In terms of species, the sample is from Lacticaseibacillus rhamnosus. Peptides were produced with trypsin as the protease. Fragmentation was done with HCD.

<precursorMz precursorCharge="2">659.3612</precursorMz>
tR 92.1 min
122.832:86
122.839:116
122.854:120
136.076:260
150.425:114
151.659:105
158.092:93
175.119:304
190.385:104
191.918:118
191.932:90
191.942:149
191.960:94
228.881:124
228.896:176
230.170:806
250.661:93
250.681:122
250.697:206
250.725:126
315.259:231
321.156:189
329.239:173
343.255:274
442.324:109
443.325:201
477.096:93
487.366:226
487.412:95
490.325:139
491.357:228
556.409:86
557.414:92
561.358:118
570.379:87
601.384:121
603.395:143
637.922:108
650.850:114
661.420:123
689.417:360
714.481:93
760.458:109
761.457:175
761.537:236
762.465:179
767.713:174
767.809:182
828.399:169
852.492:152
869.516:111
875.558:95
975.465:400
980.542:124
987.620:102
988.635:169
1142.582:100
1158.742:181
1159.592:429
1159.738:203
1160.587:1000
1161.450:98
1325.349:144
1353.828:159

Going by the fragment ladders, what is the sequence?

The precursor sits at m/z 659.3612 with charge 2+, so the neutral mass is 1316.708 Da.

Series: y; read from: C-terminus; start: water plus a proton (19.018):
y1 175.119: +156.101 = R
y(n) 828.399: +653.280 = unidentified residues
y(n) 975.465: +147.066 = F
The whole peptide (MH+) lies 342.25 above the last y ion, matching L/I with the terminal +229.16

b fragments, read from the N-terminus, starting with one proton (1.007):
b1 343.255: +342.248 = L/I with the terminal +229.16
b2 490.325: +147.070 = F
b3 561.358: +71.033 = A
b4 689.417: +128.059 = Q
b5 852.492: +163.075 = Y
b6 980.542: +128.050 = Q
Between the last b ion and the whole peptide (MH+ - H2O): 319.16 = a gap (could be R + Y, in either order)

The complement of y 175.119 lies 163.06 from b 980.542: Y

We match the spectrum to (+229.16)-IFAQYQYR, calculated mass 1316.708 Da. The steps do not tell L from I, so the letters chosen there are not shown by the ladders.

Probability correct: 99%
Peaks accounted for: 175.12: y_1, 828.40: y_6, 975.47: y_7, 343.26: b_1, 490.33: b_2, 561.36: b_3, 689.42: b_4, 852.49: b_5, 980.54: b_6, 158.09: y_1-NH3, 321.16: y_2-NH3, 315.26: a_1, 661.42: a_4, 650.85: precursor-NH3++, 136.08: imm. Y, 230.17: intact tag